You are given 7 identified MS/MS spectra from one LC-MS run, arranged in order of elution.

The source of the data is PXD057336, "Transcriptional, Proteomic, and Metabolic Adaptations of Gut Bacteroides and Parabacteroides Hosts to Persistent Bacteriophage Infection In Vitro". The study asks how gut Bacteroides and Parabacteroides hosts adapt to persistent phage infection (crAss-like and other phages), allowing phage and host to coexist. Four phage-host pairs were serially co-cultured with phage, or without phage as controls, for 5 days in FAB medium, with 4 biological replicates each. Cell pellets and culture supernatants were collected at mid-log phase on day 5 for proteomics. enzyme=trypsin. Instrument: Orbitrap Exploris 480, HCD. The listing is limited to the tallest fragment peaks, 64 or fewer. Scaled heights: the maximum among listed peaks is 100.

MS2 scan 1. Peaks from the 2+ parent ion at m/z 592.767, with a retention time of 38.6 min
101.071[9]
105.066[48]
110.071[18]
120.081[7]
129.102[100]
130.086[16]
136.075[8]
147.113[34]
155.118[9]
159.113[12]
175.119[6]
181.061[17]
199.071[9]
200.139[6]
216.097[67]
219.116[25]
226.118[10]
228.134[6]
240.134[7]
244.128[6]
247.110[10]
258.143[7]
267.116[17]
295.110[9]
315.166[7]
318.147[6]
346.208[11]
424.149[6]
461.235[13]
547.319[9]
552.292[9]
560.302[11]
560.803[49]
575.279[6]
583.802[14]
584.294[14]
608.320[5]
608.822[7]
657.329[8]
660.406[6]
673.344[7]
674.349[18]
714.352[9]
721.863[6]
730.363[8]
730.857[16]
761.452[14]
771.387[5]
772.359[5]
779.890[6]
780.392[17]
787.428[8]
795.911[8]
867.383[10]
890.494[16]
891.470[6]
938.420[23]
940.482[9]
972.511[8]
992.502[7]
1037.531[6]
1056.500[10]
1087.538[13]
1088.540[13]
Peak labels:
ion	m/z
y1	147.113
y8	867.383
y9	938.420
b2	247.110
b3	318.147
y1-18	129.102
y1-17	130.086
a2	219.116
imm. Y	136.075
Best match: M(ox)VANAEDAGYK
Probability: 90%

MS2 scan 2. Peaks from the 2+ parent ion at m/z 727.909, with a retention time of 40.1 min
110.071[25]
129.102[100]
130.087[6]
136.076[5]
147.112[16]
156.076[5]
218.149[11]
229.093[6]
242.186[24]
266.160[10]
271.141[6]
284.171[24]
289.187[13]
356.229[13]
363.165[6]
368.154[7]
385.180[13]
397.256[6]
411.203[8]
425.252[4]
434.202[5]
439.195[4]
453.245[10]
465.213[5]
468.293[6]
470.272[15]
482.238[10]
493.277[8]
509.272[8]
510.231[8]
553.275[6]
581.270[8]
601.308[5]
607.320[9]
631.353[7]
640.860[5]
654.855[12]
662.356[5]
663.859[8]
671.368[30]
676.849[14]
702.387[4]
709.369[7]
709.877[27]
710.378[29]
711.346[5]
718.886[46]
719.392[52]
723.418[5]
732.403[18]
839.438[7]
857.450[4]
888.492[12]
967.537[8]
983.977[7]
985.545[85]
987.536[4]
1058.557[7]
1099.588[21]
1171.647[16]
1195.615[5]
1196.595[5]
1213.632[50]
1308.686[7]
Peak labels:
ion	m/z
y1	147.112
y2	284.171
y3	397.256
y4	468.293
y5	631.353
y6	732.403
y8	888.492
y9	985.545
y9^2	493.277
y10	1099.588
y11	1213.632
y11^2	607.320
y12^2	671.368
b2	242.186
b3	356.229
b4	470.272
b7	723.418
b10	1058.557
b11	1171.647
b12^2	654.855
y1-18	129.102
y1-17	130.087
y2-18	266.160
y9-18	967.537
y11-18	1195.615
y11-17	1196.595
y12-18^2	662.356
b4-17	453.245
parent-17^2	719.392
internal NN	229.093
imm. H	110.071
imm. Y	136.076
Best match: IKNNPGVTYALHK
Probability: 99%

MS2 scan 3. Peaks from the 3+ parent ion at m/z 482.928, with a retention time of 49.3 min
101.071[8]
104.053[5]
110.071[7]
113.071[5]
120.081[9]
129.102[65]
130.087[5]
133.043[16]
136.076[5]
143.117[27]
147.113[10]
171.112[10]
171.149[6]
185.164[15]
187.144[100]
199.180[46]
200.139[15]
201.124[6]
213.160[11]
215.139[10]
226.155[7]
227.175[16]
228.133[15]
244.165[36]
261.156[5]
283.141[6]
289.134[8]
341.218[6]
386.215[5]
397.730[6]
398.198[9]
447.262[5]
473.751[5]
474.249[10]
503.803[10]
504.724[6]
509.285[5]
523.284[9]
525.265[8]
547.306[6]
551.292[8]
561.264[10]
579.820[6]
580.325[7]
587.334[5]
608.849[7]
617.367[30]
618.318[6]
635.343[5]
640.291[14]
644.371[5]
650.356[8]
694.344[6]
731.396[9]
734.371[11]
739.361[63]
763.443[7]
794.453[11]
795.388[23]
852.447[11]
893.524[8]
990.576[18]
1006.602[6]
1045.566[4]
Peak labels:
ion	m/z
y4	386.215
y7	734.371
y9^2	504.724
y10^2	561.264
b2	213.160
a2	185.164
imm. H	110.071
imm. C(cam)	133.043
Best match: VLILC(cam)NPHNPGGR
Probability: 90%

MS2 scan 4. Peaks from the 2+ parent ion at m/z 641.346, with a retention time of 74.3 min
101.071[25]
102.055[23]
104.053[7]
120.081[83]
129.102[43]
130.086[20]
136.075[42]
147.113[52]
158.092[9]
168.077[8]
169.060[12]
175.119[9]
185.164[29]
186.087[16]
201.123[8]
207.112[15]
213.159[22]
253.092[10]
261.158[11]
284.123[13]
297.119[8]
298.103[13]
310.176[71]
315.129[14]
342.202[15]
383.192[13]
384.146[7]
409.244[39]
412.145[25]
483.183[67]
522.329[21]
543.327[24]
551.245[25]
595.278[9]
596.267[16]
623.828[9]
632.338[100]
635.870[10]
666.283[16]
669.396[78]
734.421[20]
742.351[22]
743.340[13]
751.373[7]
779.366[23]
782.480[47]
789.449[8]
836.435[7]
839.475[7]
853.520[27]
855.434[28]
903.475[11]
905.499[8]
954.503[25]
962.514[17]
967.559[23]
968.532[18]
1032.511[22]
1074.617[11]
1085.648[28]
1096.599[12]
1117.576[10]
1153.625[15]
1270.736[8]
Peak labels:
ion	m/z
y1	147.113
y2	310.176
y3	409.244
y4	522.329
y5	669.396
y6	782.480
y7	853.520
y8	967.559
y9	1096.599
y10	1153.625
b2	186.087
b3	315.129
y1-18	129.102
y1-17	130.086
b2-18	168.077
b2-17	169.060
b3-18	297.119
b3-17	298.103
b4-17	412.145
b5-17	483.183
b6-18	595.278
b6-17	596.267
b7-18	742.351
b7-17	743.340
b8-18	855.434
b9-18	954.503
b10-18	1117.576
a1	101.071
a2	158.092
parent-18^2	632.338
internal IV-28	185.164
internal IV	213.159
internal IF	261.158
imm. E	102.055
imm. F	120.081
imm. Y	136.075
Best match: QGENAIFIVYK
Probability: 99%
Probably co-isolated: DHGLENLIEGELRPGM(ox)K, charge 3, m/z 641.99; its peaks: b2 253.092, b6 666.283, b7 779.366, y8 903.475, y9 1032.511

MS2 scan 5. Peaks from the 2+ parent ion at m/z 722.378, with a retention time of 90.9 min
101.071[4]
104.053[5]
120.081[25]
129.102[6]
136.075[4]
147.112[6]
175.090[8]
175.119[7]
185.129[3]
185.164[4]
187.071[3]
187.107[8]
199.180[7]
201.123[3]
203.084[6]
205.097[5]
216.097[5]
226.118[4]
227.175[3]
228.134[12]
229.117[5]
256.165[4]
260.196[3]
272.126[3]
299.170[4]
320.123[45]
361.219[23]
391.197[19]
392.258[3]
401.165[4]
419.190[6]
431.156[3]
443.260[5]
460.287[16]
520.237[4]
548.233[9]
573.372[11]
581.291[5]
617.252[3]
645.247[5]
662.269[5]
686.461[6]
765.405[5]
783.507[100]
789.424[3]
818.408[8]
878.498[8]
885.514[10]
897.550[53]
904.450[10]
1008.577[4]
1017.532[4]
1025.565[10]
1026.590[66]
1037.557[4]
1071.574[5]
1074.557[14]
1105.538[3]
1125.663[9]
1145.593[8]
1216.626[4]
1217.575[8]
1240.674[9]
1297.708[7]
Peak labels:
ion	m/z
y1	175.119
y7	789.424
y8	904.450
y9	1017.532
y10	1074.557
y11	1145.593
y12	1216.626
b3	228.134
b4	299.170
a2	101.071
imm. F	120.081
Best match: AGVAAGIDIDAFAPR
Probability: 90%

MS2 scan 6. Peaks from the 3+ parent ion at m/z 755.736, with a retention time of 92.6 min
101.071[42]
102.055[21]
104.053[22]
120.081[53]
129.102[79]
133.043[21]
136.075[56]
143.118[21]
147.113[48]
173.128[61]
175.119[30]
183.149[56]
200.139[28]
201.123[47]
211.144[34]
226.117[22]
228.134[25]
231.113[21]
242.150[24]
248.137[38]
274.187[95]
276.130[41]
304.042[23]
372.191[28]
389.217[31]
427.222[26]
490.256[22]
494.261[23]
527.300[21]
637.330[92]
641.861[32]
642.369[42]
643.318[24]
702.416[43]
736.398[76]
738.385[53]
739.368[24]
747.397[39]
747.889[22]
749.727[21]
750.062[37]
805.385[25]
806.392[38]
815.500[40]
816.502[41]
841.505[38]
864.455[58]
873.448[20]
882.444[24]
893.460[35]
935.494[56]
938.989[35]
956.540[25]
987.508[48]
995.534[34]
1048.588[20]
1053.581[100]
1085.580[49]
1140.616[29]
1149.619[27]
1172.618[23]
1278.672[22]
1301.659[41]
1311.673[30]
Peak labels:
ion	m/z
y1	175.119
y2	274.187
y4	490.256
y5	637.330
y6	736.398
y7	864.455
y8	935.494
y9	1048.588
y10	1149.619
y11	1278.672
y15^2	882.444
y17^2	995.534
b2	276.130
b3	389.217
b8	987.508
b8^2	494.261
b16^2	938.989
y15-18^2	873.448
b3-17	372.191
a1	101.071
a2	248.137
parent-18^3	749.727
parent-17^3	750.062
internal QV-28	200.139
internal QV	228.134
imm. E	102.055
imm. F	120.081
Best match: QFILENNKETLAQVFTDVR
Probability: 99%
Probably co-isolated: SLGNSPDPLELIEK, charge 2, m/z 756.40; its peaks: y1 147.113, b2 201.123, y7 841.505, y9 1053.581, y10 1140.616, y12 1311.673

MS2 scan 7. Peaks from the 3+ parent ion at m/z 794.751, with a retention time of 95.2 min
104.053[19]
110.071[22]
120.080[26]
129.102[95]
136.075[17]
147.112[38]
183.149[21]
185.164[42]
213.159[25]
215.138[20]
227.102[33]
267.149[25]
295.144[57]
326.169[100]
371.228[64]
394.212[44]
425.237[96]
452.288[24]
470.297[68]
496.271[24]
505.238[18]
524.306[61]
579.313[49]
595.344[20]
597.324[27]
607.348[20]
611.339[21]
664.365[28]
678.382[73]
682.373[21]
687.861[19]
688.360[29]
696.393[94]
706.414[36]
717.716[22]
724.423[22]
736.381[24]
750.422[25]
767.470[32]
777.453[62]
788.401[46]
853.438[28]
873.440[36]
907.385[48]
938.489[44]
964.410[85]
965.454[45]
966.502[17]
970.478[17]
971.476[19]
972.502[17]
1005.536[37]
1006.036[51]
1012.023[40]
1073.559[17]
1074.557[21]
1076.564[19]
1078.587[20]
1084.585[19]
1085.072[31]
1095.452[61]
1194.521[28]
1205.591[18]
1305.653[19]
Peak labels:
ion	m/z
y1	147.112
y6	750.422
y9	1078.587
b9^2	505.238
b11	1205.591
y1-18	129.102
y12-18^2	678.382
b17-17^2	938.489
imm. M	104.053
imm. F	120.080
imm. Y	136.075
Best match: MAAEVSKEYPVVISQFLQNTK
Probability: 90%
Probably co-isolated: FFVVMGPGFGGDDSR, charge 2, m/z 794.36; its peaks: b2 295.144, b3 394.212, y10 964.410, y11 1095.452, y12 1194.521